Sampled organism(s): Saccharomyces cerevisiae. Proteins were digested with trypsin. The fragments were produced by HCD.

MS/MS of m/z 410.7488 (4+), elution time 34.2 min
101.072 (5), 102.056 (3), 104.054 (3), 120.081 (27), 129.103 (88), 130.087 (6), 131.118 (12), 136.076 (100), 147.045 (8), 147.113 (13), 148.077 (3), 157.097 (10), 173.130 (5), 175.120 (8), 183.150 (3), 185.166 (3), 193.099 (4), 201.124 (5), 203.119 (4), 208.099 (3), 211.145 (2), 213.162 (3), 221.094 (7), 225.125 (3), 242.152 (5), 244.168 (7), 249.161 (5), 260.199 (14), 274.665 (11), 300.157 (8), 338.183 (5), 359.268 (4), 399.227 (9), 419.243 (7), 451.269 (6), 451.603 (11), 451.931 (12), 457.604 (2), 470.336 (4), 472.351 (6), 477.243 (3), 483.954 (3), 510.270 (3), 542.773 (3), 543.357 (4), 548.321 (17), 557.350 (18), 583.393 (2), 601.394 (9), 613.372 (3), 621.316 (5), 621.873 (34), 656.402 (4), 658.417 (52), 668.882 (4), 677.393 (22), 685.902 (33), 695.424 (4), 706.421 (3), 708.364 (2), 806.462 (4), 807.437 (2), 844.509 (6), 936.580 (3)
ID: GVLQEIRPAKPLYR
Estimated probability: 0.99
Monoisotopic mass: 1638.9570 Da; Share of listed intensity explained: 56%; Cleavages seen: 9 of 13; Protein: Mitochondrial escape protein 2 (YME2, P32843); Organism: Saccharomyces cerevisiae; Residues whose order the peaks leave open: G1-V2, I6-R7, P8-K10
Peak labels: imm. Q 101.072 | imm. E 102.056 | a2+ 129.103 | imm. Y 136.076 | b2+ 157.097 | y1+ 175.120 | internal PL-CO 183.150 | internal VL-CO 185.166 | internal PL 211.145 | internal VL 213.162 | internal LQ 242.152 | y4++ 274.665 | y2+ 338.183 | y3+ 451.269 | y11+++ 457.604 | y4+ 548.321 | y9++ 557.350 | y10++ 621.873 | y11-NH3++ 677.393 | y11++ 685.902 | y7+ 844.509